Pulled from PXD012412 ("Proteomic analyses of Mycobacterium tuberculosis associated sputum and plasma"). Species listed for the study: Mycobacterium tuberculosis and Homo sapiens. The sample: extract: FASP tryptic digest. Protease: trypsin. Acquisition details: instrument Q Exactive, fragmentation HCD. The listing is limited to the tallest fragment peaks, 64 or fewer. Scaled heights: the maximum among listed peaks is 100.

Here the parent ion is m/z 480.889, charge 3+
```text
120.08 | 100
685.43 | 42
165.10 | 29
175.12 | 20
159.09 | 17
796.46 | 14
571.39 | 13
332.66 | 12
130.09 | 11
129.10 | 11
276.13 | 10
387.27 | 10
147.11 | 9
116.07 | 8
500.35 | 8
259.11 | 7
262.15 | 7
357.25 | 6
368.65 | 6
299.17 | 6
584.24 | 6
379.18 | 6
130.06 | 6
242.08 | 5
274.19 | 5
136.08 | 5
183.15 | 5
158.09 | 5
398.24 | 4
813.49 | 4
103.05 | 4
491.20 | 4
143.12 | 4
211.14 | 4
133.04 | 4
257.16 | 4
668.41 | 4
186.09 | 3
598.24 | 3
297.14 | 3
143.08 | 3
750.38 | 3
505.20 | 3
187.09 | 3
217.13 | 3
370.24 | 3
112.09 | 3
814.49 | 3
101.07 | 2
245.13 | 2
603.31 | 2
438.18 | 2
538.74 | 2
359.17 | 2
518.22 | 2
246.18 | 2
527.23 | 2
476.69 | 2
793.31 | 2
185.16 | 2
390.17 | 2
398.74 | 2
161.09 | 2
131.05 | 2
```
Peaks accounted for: no ion series assigned
Call: unknown